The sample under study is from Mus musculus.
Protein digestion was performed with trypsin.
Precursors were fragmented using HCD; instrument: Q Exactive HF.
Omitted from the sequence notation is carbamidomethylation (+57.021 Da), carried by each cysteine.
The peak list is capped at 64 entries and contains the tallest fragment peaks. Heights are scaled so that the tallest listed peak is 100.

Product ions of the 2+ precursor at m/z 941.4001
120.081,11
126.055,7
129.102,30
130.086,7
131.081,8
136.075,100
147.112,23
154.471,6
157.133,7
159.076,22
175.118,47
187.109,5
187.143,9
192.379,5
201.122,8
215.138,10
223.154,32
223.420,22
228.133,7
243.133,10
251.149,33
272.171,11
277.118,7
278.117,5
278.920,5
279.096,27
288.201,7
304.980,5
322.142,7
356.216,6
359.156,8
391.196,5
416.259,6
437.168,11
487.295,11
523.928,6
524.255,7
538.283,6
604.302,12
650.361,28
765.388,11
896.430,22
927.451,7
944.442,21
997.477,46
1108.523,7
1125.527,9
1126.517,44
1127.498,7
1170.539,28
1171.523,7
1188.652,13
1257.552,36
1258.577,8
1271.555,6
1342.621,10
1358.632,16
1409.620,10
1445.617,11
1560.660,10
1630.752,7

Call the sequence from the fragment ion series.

Given a precursor m/z of 941.4001 and a charge of 2+, the neutral mass equals 1880.786 Da.

y-ion ladder, read starting at the C-terminus, from H2O plus a proton (19.018):
y1 175.118: +156.100 = R
y2 288.201: +113.083 = L/I
y3 416.259: +128.058 = Q
y4 487.295: +71.036 = A
y5 650.361: +163.066 = Y
y6 765.388: +115.027 = a gap consistent with D
y7 896.430: +131.042 = M
y8 997.477: +101.047 = T
y9 1126.517: +129.040 = E
y10 1257.552: +131.035 = M
y12 1445.617: +188.065 = a mass that would fit G + M, or S + T
y13 1560.660: +115.043 = D
Step from the last y ion to MH+: 321.13 = an unassigned stretch

For the b series, read from the N-terminus and start from a proton (1.007):
b2 159.076: +158.069 = a mass that would fit A + S, or G + T
b3 322.142: +163.066 = Y
b4 437.168: +115.026 = D

Putting the steps together: {158.069}YD{188.065}METM{115.027}YAQLR. This is not a full sequence. Mass does not tell L from I, so L stands for either.

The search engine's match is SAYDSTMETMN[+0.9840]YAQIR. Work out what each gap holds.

Gap 158.069 -> SA (158.069)
Gap 188.065 -> ST (188.080)
Gap 115.027 -> N[+0.9840] (115.027)
Peptide mass: 1880.792 Da (calculated).

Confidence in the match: 0.99
Peak assignments:
136.075: Y immonium
175.118: y1
997.477: y8
1126.517: y9
1257.552: y10
650.361: y5
279.096: internal YD
159.076: b2
896.430: y7
765.388: y6
487.295: y4
1445.617: y12
437.168: b4
1560.660: y13
131.081: a2
322.142: b3
288.201: y2
1108.523: y9-H2O
416.259: y3